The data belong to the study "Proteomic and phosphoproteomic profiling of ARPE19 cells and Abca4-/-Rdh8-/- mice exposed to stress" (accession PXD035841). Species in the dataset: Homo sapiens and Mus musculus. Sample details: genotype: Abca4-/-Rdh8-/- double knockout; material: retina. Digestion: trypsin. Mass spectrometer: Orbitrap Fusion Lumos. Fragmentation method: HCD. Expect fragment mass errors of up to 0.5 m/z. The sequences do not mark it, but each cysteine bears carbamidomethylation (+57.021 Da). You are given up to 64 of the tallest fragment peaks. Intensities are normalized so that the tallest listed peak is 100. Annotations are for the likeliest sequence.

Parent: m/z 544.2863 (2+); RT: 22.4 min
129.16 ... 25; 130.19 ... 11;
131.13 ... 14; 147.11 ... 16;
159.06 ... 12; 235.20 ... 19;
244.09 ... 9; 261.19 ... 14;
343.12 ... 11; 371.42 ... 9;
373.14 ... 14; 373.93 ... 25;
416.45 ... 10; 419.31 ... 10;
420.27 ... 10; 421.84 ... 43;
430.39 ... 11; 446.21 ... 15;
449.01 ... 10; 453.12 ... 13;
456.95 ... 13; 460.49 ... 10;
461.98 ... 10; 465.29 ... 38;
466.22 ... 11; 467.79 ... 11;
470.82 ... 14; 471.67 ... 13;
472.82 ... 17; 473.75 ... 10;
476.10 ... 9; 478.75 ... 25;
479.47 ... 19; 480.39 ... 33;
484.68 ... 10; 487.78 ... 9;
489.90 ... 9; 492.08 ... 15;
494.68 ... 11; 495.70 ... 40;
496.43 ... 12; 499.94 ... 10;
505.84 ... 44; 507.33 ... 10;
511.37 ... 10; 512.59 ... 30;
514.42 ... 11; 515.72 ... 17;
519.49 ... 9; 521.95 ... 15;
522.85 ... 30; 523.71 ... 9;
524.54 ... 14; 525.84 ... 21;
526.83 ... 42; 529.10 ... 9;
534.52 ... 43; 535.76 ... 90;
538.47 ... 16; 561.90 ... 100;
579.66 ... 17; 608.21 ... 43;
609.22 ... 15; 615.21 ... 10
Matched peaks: a2 = 131.13, y1 = 147.11, b2 = 159.06, y2 = 261.19, b4 = 343.12, y7++ = 421.84, y8++ = 465.29, b5 = 480.39, y4 = 511.37, y5 = 608.21, y5 isotope = 609.22
Leading candidate: SASPHPHLNK (prob. 99%)
Theoretical neutral mass: 1086.5570 Da
Error: +0.9 ppm
Share of listed intensity explained: 20%
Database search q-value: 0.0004
Species: Mus musculus
Neutral mass: 1086.558 Da
Residues the ladder does not order: S1-A2, H7-L8